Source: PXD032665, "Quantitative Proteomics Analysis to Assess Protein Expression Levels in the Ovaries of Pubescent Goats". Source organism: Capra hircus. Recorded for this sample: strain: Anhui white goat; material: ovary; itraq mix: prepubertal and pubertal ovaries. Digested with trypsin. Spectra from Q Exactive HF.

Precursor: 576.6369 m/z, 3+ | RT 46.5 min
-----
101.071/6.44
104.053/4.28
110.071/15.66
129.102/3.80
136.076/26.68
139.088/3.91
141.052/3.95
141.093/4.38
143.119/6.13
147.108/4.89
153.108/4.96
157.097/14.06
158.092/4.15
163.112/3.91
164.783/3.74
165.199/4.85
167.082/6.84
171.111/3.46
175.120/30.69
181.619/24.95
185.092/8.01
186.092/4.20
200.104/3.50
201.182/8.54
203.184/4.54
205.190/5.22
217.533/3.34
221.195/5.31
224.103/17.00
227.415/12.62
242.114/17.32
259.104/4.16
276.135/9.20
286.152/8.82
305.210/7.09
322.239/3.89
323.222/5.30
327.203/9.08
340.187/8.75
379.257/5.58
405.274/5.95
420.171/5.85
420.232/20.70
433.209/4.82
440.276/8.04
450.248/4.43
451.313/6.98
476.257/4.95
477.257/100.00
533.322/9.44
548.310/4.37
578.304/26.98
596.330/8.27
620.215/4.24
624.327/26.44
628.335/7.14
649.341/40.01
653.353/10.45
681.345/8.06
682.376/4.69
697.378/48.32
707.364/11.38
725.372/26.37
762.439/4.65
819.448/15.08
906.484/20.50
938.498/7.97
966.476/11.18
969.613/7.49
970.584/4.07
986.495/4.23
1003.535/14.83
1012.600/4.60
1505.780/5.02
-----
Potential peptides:
- [+304.2054]-D[+57.0215]FTPSGIAGAFQR	likely, 75%
Neutral mass: 1726.889 Da
Labelled peaks: 101.071 (Q immonium); 143.119 (int. GI-CO); 157.097 (int. PS-CO); 158.092 (y1-NH3); 167.082 (int. PS-H2O); 171.111 (int. GI); 175.120 (y1); 185.092 (int. PS); 200.104 (int. AGA); 224.103 (int. PSG-H2O); 242.114 (int. PSG); 276.135 (int. FQ); 286.152 (y2-NH3); 305.210 (tag ion); 433.209 (int. FTPS); 450.248 (y3); 477.257 (b1); 578.304 (y5); 596.330 (a2); 624.327 (b2); 649.341 (y6); 697.378 (a3); 707.364 (b3-H2O); 725.372 (b3); 762.439 (y7); 819.448 (y8); 906.484 (y9); 966.476 (b6); 986.495 (y10-NH3); 1003.535 (y10)